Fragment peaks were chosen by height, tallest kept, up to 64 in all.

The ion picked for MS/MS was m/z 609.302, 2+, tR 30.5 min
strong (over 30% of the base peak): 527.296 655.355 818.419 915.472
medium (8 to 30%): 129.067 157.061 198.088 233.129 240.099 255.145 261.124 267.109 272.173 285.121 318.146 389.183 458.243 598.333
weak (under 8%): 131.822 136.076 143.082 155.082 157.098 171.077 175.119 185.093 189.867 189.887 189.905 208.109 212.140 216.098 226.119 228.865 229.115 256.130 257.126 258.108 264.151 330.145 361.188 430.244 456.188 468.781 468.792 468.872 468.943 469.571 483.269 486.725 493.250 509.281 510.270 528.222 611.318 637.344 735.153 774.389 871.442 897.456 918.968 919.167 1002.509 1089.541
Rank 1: GASSPYGAPGTPR [99%]
Formula: C52H80N16O18
Calculated mass: 1216.5836 Da
Intensity explained: 79%
Bonds covered: 10 of 12
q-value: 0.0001
Organism: Homo sapiens
Assigned peaks:
- 175.119: y1
- 272.173: y2
- 430.244: y4
- 527.296: y5
- 598.333: y6
- 655.355: y7
- 818.419: y8
- 915.472: y9
- 458.243: y9^2
- 1002.509: y10
- 1089.541: y11
- 129.067: b2
- 216.098: b3
- 255.145: y2-17
- 509.281: y5-18
- 510.270: y5-17
- 637.344: y7-18
- 897.456: y9-18
- 198.088: b3-18
- 285.121: b4-18
- 155.082: int PG
- 157.098: int SP-28
- 185.093: int SP
- 226.119: int GAP
- 233.129: int PY-28
- 256.130: int PGT
- 261.124: int PY
- 318.146: int PYG
- 389.183: int PYGA
- 136.076: imm(Y)

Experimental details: The sample was sourced from Homo sapiens. Recorded for this sample: strain: HEK293T; material: cells; genotype: SFB tag knock-in at endogenous RIF1 N-terminus; treatment: bait: SFB-RIF1; extract: chromatin fraction, tandem affinity purification. Protease for the digest: trypsin. Acquisition: HCD on Q Exactive HF.